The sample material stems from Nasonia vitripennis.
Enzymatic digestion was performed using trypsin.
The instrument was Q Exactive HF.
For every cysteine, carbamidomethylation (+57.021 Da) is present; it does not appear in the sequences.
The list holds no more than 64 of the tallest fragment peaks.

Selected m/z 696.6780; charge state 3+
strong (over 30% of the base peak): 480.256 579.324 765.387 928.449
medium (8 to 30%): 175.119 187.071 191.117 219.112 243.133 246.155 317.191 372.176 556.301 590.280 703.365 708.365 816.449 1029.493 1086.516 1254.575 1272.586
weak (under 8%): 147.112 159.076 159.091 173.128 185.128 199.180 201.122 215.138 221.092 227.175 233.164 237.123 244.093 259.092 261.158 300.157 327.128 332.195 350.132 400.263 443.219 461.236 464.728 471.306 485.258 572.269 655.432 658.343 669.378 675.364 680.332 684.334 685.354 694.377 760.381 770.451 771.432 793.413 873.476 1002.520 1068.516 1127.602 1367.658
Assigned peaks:
y7	765.387
y4	480.256
y8	928.449
y5	579.324
b2	219.112
b6	703.365
y6	708.365
a2	191.117
LEE internal	372.176
GE internal	187.071
y10	1086.516
y12-H2O	1254.575
y1	175.119
y3	317.191
LE internal	243.133
b7	816.449
b5	590.280
y12	1272.586
y2	246.155
y9	1029.493
LE-CO internal	215.138
LI-CO internal	199.180
y10-H2O	1068.516
b3	332.195
LEEL internal	485.258
b4	461.236
EE internal	259.092
GEG internal	244.093
YGE internal	350.132
GT internal	159.076
YG internal	221.092
IGE internal	300.157
b8	873.476
b9	1002.520
a6	675.364
y13-H2O(2+)	684.334
LI internal	227.175
b5-H2O	572.269
y13-H2O	1367.658
b6-H2O	685.354
y8(2+)	464.728
AL internal	185.128
Potential peptides:
1. FALEELIGEGTYGEVYAAR, probability 99%
Molecular formula: C95H142N22O31; Calculated monoisotopic mass: 2087.0211 Da; Precursor mass error: -4.3 ppm; Share of listed intensity explained: 85%; Backbone bonds with an ion: 17 of 18; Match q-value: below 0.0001; Neutral mass: 2087.012 Da; Order not shown by the fragments: F1-A2